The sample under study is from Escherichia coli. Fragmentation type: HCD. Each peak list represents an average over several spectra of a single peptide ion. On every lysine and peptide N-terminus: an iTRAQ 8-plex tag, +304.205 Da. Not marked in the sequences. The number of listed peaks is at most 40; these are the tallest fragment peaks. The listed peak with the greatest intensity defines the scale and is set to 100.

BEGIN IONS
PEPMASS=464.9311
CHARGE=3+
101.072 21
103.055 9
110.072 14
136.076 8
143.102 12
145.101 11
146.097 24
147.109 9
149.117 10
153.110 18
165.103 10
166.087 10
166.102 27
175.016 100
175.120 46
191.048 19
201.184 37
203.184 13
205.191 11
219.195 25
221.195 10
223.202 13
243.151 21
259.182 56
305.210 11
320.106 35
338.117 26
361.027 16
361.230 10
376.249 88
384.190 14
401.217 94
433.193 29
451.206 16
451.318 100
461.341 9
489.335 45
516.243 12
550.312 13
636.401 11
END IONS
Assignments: 101.07: imm(Q) | 175.12: y1 | 305.21: tag ion | 376.25: b1 | 384.19: y3-NH3 | 401.22: y3 | 461.34: a2 | 489.34: b2 | 516.24: y4 | 636.40: b3
Peptide matches:
1. ALFQLDPER, probability 99%
Mods: only the fixed ones
Chemical formula: C56[13C]7H101N16[15N]O18
Bonds covered: 6 of 8
From protein: Dihydroorotate dehydrogenase (quinone) (pyrD, P0A7E1)
Residues: 9-17
Protein's organism: Escherichia coli
Stretches of unproven order: Q4-L5, P7-E8